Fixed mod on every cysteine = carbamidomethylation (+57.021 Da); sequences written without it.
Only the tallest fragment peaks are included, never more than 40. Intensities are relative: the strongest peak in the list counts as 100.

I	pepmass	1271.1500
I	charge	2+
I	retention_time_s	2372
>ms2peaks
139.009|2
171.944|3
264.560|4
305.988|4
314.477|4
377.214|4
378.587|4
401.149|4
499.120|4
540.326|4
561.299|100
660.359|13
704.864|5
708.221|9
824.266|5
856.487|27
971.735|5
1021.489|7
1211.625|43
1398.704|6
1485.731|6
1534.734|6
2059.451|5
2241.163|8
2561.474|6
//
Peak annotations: 377.214 is y3 +TTR, 561.299 is y5 +PS, 856.487 is y8 +PVV, 1211.625 is y11 +PEE
Sequence: VVNAAIATASSASGEPEEPVVPSTTR as its M+1 isotope
Confidence: 60%
Other contenders: none
Observed mass: 2540.285 Da (M+1 peak)

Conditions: The sample is from Homo sapiens. Protease used: trypsin. For these spectra the fragmentation method was HCD.